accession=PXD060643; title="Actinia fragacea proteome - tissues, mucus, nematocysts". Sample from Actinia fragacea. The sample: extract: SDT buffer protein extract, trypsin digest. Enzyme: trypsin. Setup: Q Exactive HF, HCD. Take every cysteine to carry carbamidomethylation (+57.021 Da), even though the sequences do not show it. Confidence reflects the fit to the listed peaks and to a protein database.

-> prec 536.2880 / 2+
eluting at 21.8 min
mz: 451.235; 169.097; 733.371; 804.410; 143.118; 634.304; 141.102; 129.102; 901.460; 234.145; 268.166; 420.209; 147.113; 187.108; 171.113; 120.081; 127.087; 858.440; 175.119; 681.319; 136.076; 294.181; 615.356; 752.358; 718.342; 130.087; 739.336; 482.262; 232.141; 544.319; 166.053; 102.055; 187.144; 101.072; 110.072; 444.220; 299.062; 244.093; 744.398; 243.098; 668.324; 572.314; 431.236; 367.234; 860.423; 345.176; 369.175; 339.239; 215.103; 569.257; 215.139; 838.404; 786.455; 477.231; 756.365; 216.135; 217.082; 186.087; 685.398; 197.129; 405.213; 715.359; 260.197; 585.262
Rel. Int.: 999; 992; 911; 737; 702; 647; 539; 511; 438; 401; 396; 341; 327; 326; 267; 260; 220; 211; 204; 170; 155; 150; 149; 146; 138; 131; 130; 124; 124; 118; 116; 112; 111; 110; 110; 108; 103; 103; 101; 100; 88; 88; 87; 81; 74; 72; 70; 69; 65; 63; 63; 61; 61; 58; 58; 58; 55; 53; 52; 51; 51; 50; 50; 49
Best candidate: AVPAVVDGESK
Match confidence: near certain
Competing matches: none
Modifications: none | Formula: C46H78N12O17 | Theoretical neutral mass: 1070.5608 Da | Cleavages seen: 7 of 10 | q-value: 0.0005 | From protein: Failed axon connections homolog (LOC116292858, A0A6P8HM51) | Location: 45-55 | Precursor neutral mass: 1070.561 Da | Order not fixed by the main ion series: A1-V2, V6-D7, G8-E9
Matched peaks: imm E (102.055), y1-H2O (129.102), y1-NH3 (130.087), int(PA-CO) (141.102), a2 (143.118), y1 (147.113), int(PA) (169.097), b2 (171.113), int(VD-CO) (187.108), int(VP) (197.129), int(VD) (215.103), y2-H2O (216.135), int(ES) (217.082), y2 (234.145), b3 (268.166), y3-H2O (345.176), int(VPAV) (367.234), y4 (420.209), y9^2+ (451.235), int(PAVVD) (482.262), y6 (634.304), y7-H2O (715.359), y7 (733.371), y8 (804.410), y9 (901.460)